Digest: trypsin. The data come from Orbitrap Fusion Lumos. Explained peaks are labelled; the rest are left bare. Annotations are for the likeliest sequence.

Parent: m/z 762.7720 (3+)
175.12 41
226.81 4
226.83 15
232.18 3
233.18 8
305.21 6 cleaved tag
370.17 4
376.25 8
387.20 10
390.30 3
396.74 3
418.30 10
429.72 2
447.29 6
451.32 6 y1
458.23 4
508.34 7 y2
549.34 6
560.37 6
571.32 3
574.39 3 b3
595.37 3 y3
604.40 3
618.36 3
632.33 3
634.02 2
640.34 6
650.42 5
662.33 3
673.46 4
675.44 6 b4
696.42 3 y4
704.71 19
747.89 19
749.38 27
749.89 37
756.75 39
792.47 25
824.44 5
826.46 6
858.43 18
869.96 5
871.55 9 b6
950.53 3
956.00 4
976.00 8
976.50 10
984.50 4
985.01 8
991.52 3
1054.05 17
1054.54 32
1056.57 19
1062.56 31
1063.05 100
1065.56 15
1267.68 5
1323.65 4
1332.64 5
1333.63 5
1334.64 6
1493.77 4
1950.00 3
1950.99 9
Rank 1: (+304.21)-VAVTPVPNVM(+15.99)VYTSGK(+304.21) 90%
Monoisotopic mass: 2285.2950 Da; Precursor error: -0.4 ppm; Explained intensity: 6%; Bonds covered: 7 of 15; Precursor neutral mass: 2285.294 Da; Order not shown by the fragments: V1-V3, P5-V6, P7-Y12